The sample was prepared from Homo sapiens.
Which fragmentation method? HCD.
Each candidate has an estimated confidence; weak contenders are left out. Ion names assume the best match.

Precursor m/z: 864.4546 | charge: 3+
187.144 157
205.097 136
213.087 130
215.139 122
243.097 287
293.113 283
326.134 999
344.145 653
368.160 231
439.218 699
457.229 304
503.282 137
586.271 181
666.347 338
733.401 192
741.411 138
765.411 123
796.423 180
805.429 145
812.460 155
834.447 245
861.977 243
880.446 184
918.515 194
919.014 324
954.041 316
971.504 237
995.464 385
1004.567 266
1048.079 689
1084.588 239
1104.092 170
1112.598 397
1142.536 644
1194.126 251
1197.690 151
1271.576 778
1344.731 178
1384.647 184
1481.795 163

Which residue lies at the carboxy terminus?
Lysine, K.

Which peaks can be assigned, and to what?
- 1048.079: y18++
- 1112.598: y19++
- 919.014: y15++ 13C
- 954.041: y16++
- 293.113: int. YE
- 1004.567: y17++
- 1194.126: y20++
- 834.447: y7
- 861.977: y14++
- 1084.588: y9
- 971.504: y8
- 368.160: b3
- 918.515: y15++
- 733.401: y6
- 796.423: y13-H2O++
- 1344.731: y11
- 1104.092: y19-NH3++
- 1481.795: y12
- 1197.690: y10
- 805.429: y13++
- 741.411: y12++
- 205.097: b2

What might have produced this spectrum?
GFYESTALIQHFIIHTGERPFK
Confidence: very high

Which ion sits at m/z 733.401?
m/z 733.401 is labelled y6, which refers to the last 6 residues (GERPFK), charge 1+.

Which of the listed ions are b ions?
b2 and b3.

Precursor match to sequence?
Since the calculated m/z is 864.4517, the error works out to +3.4 ppm.